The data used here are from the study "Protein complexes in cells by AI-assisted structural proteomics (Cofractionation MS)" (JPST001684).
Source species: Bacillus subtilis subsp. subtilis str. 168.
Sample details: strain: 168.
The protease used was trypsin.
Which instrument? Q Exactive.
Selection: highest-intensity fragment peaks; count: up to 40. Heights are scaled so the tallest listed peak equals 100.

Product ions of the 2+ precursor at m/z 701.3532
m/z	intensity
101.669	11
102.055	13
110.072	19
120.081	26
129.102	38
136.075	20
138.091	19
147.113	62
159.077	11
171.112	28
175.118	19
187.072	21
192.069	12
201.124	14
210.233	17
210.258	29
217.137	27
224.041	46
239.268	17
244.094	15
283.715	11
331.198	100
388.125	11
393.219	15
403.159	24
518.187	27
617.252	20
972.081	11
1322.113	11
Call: (pyro)-QYQDVIGNAVPSK (prob. 0.90)
Formula: C62H96N16O21 | Calculated monoisotopic mass: 1400.6936 Da | Precursor mass error: -1.2 ppm | Matched intensity: 42% | Species: Bacillus subtilis | Observed mass: 1400.692 Da
Ion assignments: 129.102 [y1-H2O] | 136.075 [imm(Y)] | 147.113 [y1] | 331.198 [y3] | 403.159 [b3] | 518.187 [b4] | 617.252 [b5]